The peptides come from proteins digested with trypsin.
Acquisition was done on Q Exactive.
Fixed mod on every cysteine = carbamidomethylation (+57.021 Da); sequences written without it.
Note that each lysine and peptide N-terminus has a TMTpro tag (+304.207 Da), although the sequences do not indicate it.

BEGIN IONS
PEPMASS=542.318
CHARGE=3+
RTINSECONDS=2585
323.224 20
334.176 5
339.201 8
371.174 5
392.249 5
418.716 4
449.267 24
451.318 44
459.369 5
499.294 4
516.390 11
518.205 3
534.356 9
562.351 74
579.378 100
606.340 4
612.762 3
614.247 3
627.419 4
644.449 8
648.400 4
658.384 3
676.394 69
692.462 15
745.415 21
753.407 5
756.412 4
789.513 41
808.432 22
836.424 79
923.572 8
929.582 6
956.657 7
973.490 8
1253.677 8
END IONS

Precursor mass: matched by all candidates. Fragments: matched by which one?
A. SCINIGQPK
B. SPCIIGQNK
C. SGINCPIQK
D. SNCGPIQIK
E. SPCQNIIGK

The answer is SGINCPIQK, option C. Matched b and y ions by option: 2 for A, 2 for B, 9 for C, 3 for D and 2 for E.

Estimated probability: 0.99
Fragment assignments:
579.38  y(2)
836.42  b(5)
562.35  b(3)
676.39  b(4)
451.32  y(1)
789.51  y(4)
449.27  b(2)
808.43  a(5)
692.46  y(3)
534.36  a(3)
339.20  internal-PIQ
392.25  b(1)
371.17  internal-CPI
648.40  a(4)
658.38  b(4)-H2O